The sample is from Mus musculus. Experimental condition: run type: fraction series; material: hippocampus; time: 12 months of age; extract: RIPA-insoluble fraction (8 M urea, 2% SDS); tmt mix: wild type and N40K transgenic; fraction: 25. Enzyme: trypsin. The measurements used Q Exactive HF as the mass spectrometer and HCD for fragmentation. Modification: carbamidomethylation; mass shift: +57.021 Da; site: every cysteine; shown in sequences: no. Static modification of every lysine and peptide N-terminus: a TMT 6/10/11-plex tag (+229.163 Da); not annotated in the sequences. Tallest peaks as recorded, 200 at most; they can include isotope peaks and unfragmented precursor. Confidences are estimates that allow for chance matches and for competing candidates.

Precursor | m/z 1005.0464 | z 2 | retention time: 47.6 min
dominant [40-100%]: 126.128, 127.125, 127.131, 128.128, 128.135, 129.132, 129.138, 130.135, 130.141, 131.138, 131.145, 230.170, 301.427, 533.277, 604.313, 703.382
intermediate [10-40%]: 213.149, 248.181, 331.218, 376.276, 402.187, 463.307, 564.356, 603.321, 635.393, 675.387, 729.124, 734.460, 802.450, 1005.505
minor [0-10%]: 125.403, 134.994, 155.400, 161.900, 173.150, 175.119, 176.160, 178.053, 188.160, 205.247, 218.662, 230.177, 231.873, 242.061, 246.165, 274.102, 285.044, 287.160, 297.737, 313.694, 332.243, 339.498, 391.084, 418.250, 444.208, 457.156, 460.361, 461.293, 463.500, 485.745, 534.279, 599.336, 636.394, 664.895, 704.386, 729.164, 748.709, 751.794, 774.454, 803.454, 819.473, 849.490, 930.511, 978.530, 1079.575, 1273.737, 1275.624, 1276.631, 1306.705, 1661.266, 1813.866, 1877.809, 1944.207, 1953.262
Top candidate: TSDAVVQTEDVATSK, probability 99%
Calculated monoisotopic mass: 2008.0730 Da | Precursor error: +2.6 ppm | Explained intensity: 78% | Backbone bonds with an ion: 14 of 14 | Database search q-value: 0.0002 | Precursor neutral mass: 2008.078 Da | Order not fixed by the main ion series: none
Labelled peaks:
  376.276 y(1)
  463.307 y(2)
  564.356 y(3)
  635.393 y(4)
  734.460 y(5)
  849.490 y(6)
  978.530 y(7)
  1079.575 y(8)
  1306.705 y(10)
  331.218 b(1)
  418.250 b(2)
  533.277 b(3)
  604.313 b(4)
  703.382 b(5)
  802.450 b(6)
  930.511 b(7)
  1275.624 b(10)
  675.387 a(5)
  774.454 a(6)
  274.102 SDA internal
  230.170 tag ion
  126.128 reporter ion
  127.125 reporter ion
  127.131 reporter ion
  128.128 reporter ion
  128.135 reporter ion
  129.132 reporter ion
  129.138 reporter ion
  130.135 reporter ion
  130.141 reporter ion
  131.138 reporter ion
  131.145 reporter ion
  534.279 b(3) M+1
  636.394 y(4) M+1
  704.386 b(5) M+1
  803.454 b(6) M+1
  1276.631 b(10) M+1